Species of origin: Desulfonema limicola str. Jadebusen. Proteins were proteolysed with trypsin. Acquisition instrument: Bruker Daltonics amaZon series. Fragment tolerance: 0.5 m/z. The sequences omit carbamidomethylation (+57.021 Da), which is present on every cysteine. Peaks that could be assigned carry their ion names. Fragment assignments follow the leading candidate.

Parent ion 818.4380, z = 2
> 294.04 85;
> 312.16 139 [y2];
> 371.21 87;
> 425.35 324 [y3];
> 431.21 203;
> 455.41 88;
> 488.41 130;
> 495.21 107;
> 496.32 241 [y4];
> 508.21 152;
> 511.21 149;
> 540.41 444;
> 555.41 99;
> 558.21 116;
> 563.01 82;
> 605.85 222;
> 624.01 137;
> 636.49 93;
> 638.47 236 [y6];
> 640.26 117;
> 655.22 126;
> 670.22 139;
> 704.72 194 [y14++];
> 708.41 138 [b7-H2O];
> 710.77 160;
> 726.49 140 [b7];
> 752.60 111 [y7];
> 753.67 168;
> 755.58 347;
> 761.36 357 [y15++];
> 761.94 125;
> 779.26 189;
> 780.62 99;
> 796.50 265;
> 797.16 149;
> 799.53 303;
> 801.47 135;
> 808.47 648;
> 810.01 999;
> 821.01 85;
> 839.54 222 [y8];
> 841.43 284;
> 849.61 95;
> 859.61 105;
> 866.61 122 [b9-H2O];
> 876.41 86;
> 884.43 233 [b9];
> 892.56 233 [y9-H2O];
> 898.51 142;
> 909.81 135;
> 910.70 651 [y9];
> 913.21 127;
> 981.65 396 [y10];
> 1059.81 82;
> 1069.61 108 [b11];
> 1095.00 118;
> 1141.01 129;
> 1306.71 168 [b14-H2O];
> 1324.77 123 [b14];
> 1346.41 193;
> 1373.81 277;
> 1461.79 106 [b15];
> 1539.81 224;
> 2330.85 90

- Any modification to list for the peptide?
  No modifications to list.

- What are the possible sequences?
  1. DLNQALAASNAAAIHR	0.99

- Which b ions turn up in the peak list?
  b7, b9, b11, b14 and b15.

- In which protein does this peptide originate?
  OmpA-like domain-containing protein (dnl_26690, A0A975GGK6), residues 81 to 96.

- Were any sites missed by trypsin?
  No, none.

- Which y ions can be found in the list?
  y2, y3, y4, y6, y7, y8, y9, y10, y14 and y15.